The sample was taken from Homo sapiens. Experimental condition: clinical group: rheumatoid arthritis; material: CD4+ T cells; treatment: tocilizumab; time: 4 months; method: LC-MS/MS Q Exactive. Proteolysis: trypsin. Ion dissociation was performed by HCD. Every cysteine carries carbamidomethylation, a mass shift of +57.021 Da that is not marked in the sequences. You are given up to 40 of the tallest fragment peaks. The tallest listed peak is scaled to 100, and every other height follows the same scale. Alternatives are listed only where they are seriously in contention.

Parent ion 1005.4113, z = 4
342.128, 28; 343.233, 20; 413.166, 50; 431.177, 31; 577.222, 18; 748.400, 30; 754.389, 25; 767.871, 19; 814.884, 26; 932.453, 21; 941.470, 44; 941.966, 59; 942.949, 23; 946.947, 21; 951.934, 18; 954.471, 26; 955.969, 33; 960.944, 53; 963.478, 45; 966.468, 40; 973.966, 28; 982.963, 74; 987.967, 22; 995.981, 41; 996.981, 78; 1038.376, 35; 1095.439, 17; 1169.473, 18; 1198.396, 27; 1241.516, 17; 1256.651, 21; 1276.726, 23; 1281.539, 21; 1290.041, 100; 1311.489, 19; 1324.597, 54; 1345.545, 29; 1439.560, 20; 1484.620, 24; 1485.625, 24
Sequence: GKCECGSCVCIQPGSYGDTCEKCPTCPDACTFKK picked at isotope +1
Estimated confidence: 90%
Modifications: only the fixed ones | Chemical formula: C160H253N47O58S8 | Calculated mass: 4016.6058 Da | Bond coverage: 10 of 33 | Source protein: Integrin beta-3 (ITGB3, P05106) | Order not shown by the fragments: G1-V9, G14-S15, Y16-K22, P24-C26, P27-D28, A29-K34
Peak annotations:
y6+ 754.389
y8+ 966.468
y11+ 1324.597
y12+ 1484.620
y19++ 1169.473
y21++ 1241.516
y22++ 1290.041
b9+ 1038.376
b10+ 1198.396
b11+ 1311.489
b12+ 1439.560
y22-NH3++ 1281.539
y23-NH3++ 1345.545
PGSYGD internal 577.222
y12+ isotope 1485.625